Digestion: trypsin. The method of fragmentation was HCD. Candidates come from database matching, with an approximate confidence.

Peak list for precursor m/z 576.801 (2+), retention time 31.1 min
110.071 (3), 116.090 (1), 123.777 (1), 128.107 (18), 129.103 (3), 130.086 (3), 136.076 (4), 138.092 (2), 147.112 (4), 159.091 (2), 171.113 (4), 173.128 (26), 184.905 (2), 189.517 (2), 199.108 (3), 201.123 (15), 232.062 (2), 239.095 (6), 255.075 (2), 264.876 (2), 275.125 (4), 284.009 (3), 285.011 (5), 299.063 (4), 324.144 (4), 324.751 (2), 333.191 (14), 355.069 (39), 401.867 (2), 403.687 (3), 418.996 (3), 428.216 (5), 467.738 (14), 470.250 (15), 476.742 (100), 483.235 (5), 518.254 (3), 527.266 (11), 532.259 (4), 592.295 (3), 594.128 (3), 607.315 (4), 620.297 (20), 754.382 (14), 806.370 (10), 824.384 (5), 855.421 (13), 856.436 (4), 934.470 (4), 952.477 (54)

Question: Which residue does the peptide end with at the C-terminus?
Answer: K (lysine).

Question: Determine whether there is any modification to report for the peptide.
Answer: Modifications to report: none.

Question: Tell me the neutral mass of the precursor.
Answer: The m/z less the proton mass (1.00728), all multiplied by 2, is 1151.587 Da.

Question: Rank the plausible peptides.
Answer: VTPTFHHWK
Assignment confidence: 0.99

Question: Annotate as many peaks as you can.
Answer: 476.74 = y7^2+; 952.48 = y7; 173.13 = a2; 620.30 = internal-PTFHH; 201.12 = b2; 470.25 = y3; 467.74 = y7-H2O^2+; 754.38 = y5; 333.19 = y2; 855.42 = y6; 527.27 = y8^2+; 806.37 = internal-PTFHHW; 483.24 = internal-PTFH; 428.22 = y6^2+; 147.11 = y1; 275.13 = internal-HH; 934.47 = y7-H2O; 324.14 = internal-HW; 171.11 = internal-TP-CO; 129.10 = y1-H2O; 199.11 = internal-TP; 110.07 = imm. H; 130.09 = y1-NH3; 159.09 = imm. W

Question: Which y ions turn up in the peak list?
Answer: y1, y2, y3, y5, y6, y7 and y8.

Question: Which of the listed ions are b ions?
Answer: b2.

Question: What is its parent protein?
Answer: Sprouty-related, EVH1 domain-containing protein 1 (SPRED1, Q7Z699), residues 85 to 93.

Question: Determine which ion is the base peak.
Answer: m/z 476.742 is due to y7^2+, that is, the last 7 residues (PTFHHWK), charge 2+.